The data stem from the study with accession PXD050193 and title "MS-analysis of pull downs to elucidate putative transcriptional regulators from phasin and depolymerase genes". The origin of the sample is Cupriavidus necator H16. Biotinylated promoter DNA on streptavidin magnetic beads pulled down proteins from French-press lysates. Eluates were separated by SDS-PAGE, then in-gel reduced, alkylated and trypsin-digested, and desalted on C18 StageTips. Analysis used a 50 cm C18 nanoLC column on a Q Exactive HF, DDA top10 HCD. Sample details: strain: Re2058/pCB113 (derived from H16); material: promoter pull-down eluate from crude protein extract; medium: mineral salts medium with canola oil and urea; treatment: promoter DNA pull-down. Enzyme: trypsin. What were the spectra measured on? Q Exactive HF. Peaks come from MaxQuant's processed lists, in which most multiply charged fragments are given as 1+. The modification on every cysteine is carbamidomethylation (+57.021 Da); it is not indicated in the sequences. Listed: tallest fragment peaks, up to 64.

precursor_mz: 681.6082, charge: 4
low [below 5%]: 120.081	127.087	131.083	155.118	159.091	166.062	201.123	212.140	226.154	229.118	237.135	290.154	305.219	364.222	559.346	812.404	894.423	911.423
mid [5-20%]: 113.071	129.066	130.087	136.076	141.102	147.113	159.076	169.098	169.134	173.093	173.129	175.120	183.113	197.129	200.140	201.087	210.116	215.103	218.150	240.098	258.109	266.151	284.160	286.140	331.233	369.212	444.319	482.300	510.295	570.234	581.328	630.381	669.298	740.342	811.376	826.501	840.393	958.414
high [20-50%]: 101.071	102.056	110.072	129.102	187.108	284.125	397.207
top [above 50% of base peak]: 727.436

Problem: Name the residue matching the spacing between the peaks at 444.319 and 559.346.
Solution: Gap 115.027: aspartate (D), residue mass 115.027.

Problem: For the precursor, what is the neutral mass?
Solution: From (m/z − 1.00728) × 4 we get 2722.404 Da.

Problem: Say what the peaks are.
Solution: 147.113 is y1, 218.150 is y2, 331.233 is y3, 444.319 is y4, 559.346 is y5, 630.381 is y6, 727.436 is y7, 364.222 is y7++, 826.501 is y8, 215.103 is b2, 286.140 is b3, 570.234 is b5, 669.298 is b6, 740.342 is b7, 811.376 is b8, 958.414 is b9, 129.102 is y1-H2O, 130.087 is y1-NH3, 200.140 is y2-H2O, 201.123 is y2-NH3, 812.404 is b16-NH3++, 187.108 is a2, 266.151 is int PVS-H2O, 284.125 is int PAD, 284.160 is int PVS, 397.207 is int PADL, 510.295 is int PADLI, 581.328 is int PADLIA, 101.071 is imm(Q), 102.056 is imm(E), 110.072 is imm(H)

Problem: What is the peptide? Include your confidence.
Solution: DVAM[Oxidation]HVAAM[Oxidation]KPVSLSAEQVPADLIAK
Match confidence: very strong

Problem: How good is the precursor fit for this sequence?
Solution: Calculated m/z 681.6081 implies an error of +0.1 ppm.

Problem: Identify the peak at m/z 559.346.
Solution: m/z: 559.346 | Ion: y5 | Description: the last 5 residues (DLIAK), charge 1+